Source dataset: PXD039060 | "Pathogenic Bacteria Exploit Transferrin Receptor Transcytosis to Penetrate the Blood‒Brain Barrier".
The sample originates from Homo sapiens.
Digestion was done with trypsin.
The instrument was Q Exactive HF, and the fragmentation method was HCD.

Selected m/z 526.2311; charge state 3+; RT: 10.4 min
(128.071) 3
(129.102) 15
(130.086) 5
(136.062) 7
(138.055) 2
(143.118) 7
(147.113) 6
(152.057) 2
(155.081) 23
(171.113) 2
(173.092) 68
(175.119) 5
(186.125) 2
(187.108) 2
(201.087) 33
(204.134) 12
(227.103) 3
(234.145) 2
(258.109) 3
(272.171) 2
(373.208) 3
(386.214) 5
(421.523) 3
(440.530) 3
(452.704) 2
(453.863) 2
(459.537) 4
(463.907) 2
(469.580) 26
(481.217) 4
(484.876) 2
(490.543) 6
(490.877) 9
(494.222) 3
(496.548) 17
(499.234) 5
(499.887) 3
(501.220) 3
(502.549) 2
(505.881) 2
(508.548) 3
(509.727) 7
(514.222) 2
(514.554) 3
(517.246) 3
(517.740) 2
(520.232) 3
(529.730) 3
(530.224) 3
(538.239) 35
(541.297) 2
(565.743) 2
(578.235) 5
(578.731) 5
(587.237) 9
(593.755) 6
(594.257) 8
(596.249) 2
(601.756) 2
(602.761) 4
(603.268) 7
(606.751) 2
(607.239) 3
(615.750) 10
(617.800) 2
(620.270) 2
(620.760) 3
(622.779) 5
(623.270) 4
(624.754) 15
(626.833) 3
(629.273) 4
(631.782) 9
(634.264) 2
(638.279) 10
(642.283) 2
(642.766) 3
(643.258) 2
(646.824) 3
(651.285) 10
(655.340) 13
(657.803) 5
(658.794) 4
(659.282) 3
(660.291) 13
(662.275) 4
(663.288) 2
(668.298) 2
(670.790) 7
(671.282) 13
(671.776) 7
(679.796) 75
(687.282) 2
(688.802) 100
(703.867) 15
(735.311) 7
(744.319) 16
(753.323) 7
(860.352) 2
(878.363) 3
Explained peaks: none made
First choice: no reliable match